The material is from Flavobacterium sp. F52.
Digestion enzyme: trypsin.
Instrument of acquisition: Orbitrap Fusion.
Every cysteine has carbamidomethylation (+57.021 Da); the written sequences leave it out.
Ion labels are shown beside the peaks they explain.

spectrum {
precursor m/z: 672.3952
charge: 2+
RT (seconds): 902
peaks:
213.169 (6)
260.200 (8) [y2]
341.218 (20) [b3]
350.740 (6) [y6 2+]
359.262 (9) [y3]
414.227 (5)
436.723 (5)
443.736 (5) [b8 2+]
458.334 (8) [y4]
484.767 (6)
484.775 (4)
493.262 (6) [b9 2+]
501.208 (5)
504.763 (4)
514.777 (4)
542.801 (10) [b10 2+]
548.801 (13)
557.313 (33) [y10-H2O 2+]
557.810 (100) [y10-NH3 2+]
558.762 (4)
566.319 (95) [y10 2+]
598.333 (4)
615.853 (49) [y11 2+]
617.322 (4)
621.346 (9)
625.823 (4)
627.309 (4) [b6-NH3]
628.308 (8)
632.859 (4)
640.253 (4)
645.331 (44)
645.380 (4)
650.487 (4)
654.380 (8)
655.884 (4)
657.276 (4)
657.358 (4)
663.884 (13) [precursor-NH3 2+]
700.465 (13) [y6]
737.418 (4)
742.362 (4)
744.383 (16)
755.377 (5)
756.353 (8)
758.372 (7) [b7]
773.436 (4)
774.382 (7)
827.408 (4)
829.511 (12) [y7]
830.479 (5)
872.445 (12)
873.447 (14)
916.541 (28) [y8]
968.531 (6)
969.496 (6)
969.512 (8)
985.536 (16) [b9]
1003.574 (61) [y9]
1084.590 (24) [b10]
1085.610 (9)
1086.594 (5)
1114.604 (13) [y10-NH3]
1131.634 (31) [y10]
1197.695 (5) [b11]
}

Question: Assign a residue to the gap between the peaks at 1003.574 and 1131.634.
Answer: Gap of 128.060 observed, consistent with residue mass 128.059 for glutamine (Q).

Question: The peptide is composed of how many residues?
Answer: Number of residues: 12.

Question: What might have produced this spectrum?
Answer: LVQSSENKVVIK (confidence 0.99)

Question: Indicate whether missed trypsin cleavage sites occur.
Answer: Yes; the enzyme missed 1, after K8.

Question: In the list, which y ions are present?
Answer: y2, y3, y4, y6, y7, y8, y9, y10 and y11.

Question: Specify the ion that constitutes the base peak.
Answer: The signal at m/z 557.810 is annotated y10-NH3 2+: the last 10 residues (QSSENKVVIK), charge 2+ after loss of ammonia.